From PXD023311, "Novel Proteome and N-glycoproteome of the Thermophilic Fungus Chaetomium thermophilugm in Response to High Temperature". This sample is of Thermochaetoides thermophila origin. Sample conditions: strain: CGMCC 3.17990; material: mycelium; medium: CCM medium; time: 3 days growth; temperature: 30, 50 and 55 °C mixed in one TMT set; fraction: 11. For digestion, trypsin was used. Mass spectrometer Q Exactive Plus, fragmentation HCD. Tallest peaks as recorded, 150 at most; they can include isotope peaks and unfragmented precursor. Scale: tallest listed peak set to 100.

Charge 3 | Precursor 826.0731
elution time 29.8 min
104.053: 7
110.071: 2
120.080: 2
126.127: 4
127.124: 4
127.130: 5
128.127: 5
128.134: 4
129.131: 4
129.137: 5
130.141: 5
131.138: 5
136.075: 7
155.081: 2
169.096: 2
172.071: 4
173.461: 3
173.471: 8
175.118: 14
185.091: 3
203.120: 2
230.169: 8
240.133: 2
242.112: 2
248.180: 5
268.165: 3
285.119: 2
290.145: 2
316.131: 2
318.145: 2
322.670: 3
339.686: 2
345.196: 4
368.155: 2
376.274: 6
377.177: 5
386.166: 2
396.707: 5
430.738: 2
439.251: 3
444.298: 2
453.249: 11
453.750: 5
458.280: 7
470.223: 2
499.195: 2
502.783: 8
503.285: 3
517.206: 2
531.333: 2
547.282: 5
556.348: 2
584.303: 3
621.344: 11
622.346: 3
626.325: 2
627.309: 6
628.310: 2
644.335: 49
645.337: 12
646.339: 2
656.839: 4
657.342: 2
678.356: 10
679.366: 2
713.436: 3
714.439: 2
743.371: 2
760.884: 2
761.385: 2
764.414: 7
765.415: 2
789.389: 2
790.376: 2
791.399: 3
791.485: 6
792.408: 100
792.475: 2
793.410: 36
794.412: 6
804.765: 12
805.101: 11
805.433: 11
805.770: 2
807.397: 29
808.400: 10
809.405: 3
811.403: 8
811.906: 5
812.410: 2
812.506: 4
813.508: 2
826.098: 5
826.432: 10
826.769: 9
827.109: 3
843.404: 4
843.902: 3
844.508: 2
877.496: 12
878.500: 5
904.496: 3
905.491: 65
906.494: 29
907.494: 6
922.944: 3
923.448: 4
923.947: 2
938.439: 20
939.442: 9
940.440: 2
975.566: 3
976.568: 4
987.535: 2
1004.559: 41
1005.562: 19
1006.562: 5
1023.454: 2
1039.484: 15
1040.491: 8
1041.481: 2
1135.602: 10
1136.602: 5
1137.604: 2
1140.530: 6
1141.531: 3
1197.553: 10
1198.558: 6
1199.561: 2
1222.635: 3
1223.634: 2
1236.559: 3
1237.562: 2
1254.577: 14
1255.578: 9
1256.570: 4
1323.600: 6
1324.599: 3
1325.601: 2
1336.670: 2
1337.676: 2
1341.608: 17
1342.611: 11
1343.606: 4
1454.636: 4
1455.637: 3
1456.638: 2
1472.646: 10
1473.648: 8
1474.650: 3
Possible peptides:
1. [TMT6plex]-DLYGNIVMSGGTTMYPGLSDR (99%)
Modifications: a TMT 6/10/11-plex tag on the N-terminus; Formula: C104[13C]4H171N26[15N]O35S2; Monoisotopic mass: 2475.1977 Da; Precursor error: -0.1 ppm; Backbone bonds with an ion: 18 of 20; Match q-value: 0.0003; Organism: Chaetomium thermophilum
What each peak is: 792.408 b(5), 905.491 b(6), 644.335 y(6), 1004.559 b(7), 793.410 b(5) M+1, 906.494 b(6) M+1, 807.397 y(7), 938.439 y(8), 1005.562 b(7) M+1, 1341.608 y(13), 1039.484 y(9), 175.118 y(1), 1254.577 y(12), 645.337 y(6) M+1, 877.496 a(6), 1342.611 y(13) M+1, 621.344 b(3), 1197.553 y(11), 1135.602 b(8), 808.400 y(7) M+1, 1472.646 y(14), 1255.578 y(12) M+1, 939.442 y(8) M+1, 1040.491 y(9) M+1, 1473.648 y(14) M+1, 230.169 tag ion, 458.280 b(2), 136.075 immonium Y, 764.414 a(5), 104.053 immonium M, 627.309 y(6)-NH3, 1140.530 y(10), 794.412 b(5) M+2, 907.494 b(6) M+2, 1198.558 y(11) M+1, 1323.600 y(13)-H2O, 878.500 a(6) M+1, 547.282 y(5), 129.137 reporter ion, 130.141 reporter ion, 1136.602 b(8) M+1, 131.138 reporter ion, 377.177 y(3), 128.127 reporter ion, 127.130 reporter ion, 1006.562 b(7) M+2, 129.131 reporter ion, 127.124 reporter ion, 126.127 reporter ion, 172.071 internal-GN, 128.134 reporter ion, 1454.636 y(14)-H2O, 1343.606 y(13) M+2, 976.568 a(7), 345.196 b(1), 322.670 y(6)++, 1222.635 b(9), 1141.531 y(10) M+1, 1324.599 y(13)-H2O M+1, 1236.559 y(12)-H2O, 622.346 b(3) M+1, 1455.637 y(14)-H2O M+1, 809.405 y(7) M+2, 268.165 internal-PGL, 1474.650 y(14) M+2, 1336.670 b(11), 155.081 internal-PG, 940.440 y(8) M+2, 1337.676 b(11) M+1, 1137.604 b(8) M+2, 1223.634 b(9) M+1, 790.376 y(7)-NH3, 318.145 internal-VMS, 290.145 y(2), 765.415 a(5) M+1, 646.339 y(6) M+2, 1237.562 y(12)-H2O M+1, 789.389 y(7)-H2O, 1199.561 y(11) M+2, 628.310 y(6)-NH3 M+1, 1325.601 y(13)-H2O M+2, 626.325 y(6)-H2O, 987.535 b(7)-NH3, 470.223 internal-PGLSD, 1456.638 y(14)-H2O M+2